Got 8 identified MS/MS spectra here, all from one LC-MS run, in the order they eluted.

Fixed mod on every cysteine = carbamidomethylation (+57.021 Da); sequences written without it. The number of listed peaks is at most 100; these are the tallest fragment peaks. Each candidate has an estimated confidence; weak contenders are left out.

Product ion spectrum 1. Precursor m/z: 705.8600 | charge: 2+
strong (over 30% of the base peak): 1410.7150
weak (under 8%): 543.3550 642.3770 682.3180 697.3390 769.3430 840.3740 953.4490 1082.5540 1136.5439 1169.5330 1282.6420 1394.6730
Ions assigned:
642.3770 → b6
697.3390 → parent-17^2
769.3430 → y6
840.3740 → y7
953.4490 → y8
1136.5439 → b10
1169.5330 → y10
1410.7150 → parent
Peptide candidates: {"KLSEIASYEDQK": "90%"}
Modifications: none
Chemical formula: C61H99N15O23
Mass error: +1.1 ppm

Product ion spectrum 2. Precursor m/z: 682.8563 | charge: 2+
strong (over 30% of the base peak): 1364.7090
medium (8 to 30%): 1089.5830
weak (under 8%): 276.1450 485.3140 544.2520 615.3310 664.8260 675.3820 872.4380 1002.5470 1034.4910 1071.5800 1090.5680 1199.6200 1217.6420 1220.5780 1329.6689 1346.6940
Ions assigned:
1002.5470 → y9
1034.4910 → b9
1071.5800 → y10-18
1089.5830 → y10
1199.6200 → y11-18
1217.6420 → y11
1364.7090 → parent
Peptide candidates: {"FQSGEDKELLAK": "90%"}
Modifications: none
Chemical formula: C60H97N15O21
Mass error: -0.2 ppm

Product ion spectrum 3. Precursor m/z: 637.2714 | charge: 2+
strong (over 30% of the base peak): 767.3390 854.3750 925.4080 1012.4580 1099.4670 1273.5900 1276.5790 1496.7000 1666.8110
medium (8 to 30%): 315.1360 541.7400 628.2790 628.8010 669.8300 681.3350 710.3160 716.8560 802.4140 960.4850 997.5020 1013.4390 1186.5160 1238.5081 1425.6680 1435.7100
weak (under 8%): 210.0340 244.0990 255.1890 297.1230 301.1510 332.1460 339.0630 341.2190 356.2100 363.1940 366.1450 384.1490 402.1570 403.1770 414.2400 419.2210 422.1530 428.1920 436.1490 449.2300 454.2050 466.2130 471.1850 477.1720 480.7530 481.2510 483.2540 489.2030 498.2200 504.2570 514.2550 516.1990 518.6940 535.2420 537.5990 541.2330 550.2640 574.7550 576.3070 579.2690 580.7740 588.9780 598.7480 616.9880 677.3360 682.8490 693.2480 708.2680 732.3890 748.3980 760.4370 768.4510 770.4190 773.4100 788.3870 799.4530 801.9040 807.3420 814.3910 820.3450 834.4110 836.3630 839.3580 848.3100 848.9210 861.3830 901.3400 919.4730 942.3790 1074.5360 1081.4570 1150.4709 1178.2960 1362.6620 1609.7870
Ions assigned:
402.1570 → b5-18
454.2050 → y8-18^2
489.2030 → b6-18
541.2330 → y10-18^2
710.3160 → y5
767.3390 → y6
836.3630 → y7-18
854.3750 → y7
925.4080 → y8
1081.4570 → y10-18
1099.4670 → y10
1186.5160 → y11
Peptide candidates: {"SSSSASGFDWDK": "99%"}
Modifications: none
Chemical formula: C54H76N14O22
Mass error: +1.9 ppm
Protein's organism: Phytophthora nicotianae

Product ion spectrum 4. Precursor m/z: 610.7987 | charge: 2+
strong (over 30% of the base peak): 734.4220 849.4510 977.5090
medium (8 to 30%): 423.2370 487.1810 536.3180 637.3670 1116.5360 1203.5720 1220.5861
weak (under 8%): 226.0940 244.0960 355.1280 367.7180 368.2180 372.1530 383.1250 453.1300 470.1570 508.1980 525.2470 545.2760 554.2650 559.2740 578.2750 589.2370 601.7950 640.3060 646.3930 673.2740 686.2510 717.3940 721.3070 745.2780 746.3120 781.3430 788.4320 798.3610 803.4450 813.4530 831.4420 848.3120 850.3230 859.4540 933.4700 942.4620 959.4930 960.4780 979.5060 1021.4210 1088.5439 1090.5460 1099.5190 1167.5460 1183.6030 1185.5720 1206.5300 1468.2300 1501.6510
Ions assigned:
244.0960 → b2
355.1280 → b3-17
367.7180 → y6^2
372.1530 → b3
423.2370 → y3
470.1570 → b4-17
487.1810 → b4
536.3180 → y4
601.7950 → parent-18^2
637.3670 → y5
717.3940 → y6-17
734.4220 → y6
781.3430 → b7-17
798.3610 → b7
831.4420 → y7-18
849.4510 → y7
959.4930 → y8-18
960.4780 → y8-17
977.5090 → y8
1088.5439 → y9-18
Peptide candidates: {"NEQDPTLTFR": "99%"}
Modifications: none
Chemical formula: C52H81N15O19
Mass error: -0.4 ppm

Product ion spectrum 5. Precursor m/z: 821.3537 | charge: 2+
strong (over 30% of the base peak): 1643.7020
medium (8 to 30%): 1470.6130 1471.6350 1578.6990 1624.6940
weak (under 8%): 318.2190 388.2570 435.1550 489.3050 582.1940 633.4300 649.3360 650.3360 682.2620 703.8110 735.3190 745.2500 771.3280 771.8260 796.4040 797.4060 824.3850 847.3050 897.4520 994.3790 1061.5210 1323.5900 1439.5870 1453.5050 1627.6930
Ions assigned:
388.2570 → y4
435.1550 → b4
489.3050 → y5
582.1940 → b5
649.3360 → y6
735.3190 → y12^2
745.2500 → b6
796.4040 → y7
897.4520 → y8
Peptide candidates: {"TAM[Oxidation]DM[Oxidation]YTFCTALGK": "90%"}
Modifications: oxidation on M3 and oxidation on M5
Chemical formula: C69H108N16O24S3
Mass error: +2.7 ppm

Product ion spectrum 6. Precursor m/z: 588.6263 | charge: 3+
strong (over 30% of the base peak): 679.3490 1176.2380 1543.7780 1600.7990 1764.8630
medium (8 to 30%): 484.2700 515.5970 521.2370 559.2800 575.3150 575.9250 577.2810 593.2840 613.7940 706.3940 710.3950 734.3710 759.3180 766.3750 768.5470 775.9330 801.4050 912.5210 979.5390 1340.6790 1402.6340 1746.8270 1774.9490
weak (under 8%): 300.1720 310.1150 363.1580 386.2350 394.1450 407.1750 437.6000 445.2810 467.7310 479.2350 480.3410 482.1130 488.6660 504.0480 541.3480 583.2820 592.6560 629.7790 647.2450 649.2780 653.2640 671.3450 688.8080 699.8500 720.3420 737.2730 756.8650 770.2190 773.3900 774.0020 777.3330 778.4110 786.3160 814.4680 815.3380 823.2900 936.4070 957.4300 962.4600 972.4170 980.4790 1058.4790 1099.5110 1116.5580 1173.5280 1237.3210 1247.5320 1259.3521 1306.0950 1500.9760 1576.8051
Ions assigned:
310.1150 → int(HDG)
407.1750 → b3
445.2810 → y4
679.3490 → y12^2
688.8080 → b12^2
706.3940 → y6
957.4300 → b8
962.4600 → y9-17
1058.4790 → b9
1116.5580 → y10
1340.6790 → y12-17
1543.7780 → y13
1600.7990 → y14
Peptide candidates: {"YGWLQHDGTNFGLQK": "99%"}
Modifications: none
Chemical formula: C81H114N22O23
Mass error: +8.1 ppm

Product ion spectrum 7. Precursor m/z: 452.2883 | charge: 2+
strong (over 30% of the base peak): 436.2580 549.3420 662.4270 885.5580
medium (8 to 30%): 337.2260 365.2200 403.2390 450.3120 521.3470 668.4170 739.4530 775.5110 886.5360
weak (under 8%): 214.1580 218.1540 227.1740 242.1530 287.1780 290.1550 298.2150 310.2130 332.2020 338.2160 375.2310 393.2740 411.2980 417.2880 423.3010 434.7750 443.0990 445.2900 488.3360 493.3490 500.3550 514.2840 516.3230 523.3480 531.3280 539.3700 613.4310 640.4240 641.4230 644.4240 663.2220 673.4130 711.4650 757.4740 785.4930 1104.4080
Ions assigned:
214.1580 → a2
218.1540 → y2
242.1530 → b2
298.2150 → int(ILA)
337.2260 → b3-18
365.2200 → y3
403.2390 → int(LAFA)
411.2980 → int(IILA)
436.2580 → y4
450.3120 → b4-18
521.3470 → b5-18
549.3420 → y5
662.4270 → y6
668.4170 → b6-18
739.4530 → b7-18
775.5110 → y7
Peptide candidates: {"QIILAFAK": "99%"}
Modifications: none
Chemical formula: C44H74N10O10
Mass error: +3.4 ppm

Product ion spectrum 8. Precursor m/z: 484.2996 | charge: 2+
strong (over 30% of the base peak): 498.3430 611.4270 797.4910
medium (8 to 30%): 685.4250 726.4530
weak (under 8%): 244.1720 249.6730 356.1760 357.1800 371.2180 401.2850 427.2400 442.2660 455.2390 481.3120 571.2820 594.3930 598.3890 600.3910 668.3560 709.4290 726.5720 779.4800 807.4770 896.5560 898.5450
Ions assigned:
249.6730 → y4^2
357.1800 → b4
401.2850 → y3
481.3120 → y4-17
498.3430 → y4
594.3930 → y5-17
611.4270 → y5
709.4290 → y6-17
726.4530 → y6
779.4800 → y7-18
797.4910 → y7
896.5560 → y8
Peptide candidates: {"AVADIPLIR": "99%"}
Modifications: none
Chemical formula: C44H78N12O12
Mass error: -1.6 ppm
Protein's organism: Phytophthora nicotianae

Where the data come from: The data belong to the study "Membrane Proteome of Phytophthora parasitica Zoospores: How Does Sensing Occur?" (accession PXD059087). Origin (species): Phytophthora nicotianae. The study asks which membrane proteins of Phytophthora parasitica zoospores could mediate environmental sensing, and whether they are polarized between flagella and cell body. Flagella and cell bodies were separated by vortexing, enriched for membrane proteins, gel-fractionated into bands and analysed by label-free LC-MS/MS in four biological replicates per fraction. The proteins were cleaved with trypsin. The instrument used was timsTOF Pro.